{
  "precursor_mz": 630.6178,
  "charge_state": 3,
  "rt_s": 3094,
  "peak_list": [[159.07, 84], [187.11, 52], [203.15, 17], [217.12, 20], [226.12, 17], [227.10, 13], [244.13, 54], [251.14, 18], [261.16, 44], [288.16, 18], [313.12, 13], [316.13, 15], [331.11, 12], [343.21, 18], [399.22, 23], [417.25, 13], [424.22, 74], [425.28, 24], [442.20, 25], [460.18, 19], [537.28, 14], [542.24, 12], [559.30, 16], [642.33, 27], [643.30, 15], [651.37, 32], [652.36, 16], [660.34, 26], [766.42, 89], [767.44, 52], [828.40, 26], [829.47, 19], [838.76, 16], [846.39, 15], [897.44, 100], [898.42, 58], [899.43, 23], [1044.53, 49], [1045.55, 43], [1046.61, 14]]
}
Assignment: DQSEVTWFMDNIYNK (99%)
Formula: C84H120N20O28S | Error: +0.7 ppm | Explained intensity: 73% | Cleavages seen: 12 of 14 | Organism: Ruminiclostridium cellulolyticum | Residues the ladder does not order: D1-Q2, N14-K15
Ions assigned:
- y7, 897.44
- y6, 766.42
- Imm-W, 159.07
- y3, 424.22
- y7 M+1, 898.42
- b2, 244.13
- y6 M+1, 767.44
- y8, 1044.53
- y2, 261.16
- y5, 651.37
- b6-H2O, 642.33
- b6, 660.34
- b7-H2O, 828.40
- b4-H2O, 442.20
- y3 M+1, 425.28
- b4, 460.18
- b2-H2O, 226.12
- y5 M+1, 652.36
- b5, 559.30
- b7, 846.39
- y4, 537.28
- b3-H2O, 313.12
- b3, 331.11
- b5-NH3, 542.24

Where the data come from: Recorded for this sample: organism: Ruminiclostridium cellulolyticum + Desulfovibrio vulgaris + Methanospirillum hungatei + Methanosaeta concilii; strain: H10 + Hildenborough + JF-1 + GP6; material: cells (quad-culture cell pellet); medium: modified VM medium with 10 g/L cellulose. Digestion protease: trypsin. Tandem mass spectra were obtained on LTQ Orbitrap Elite by means of HCD fragmentation. MS2 resolution: low (0.5 m/z tolerance).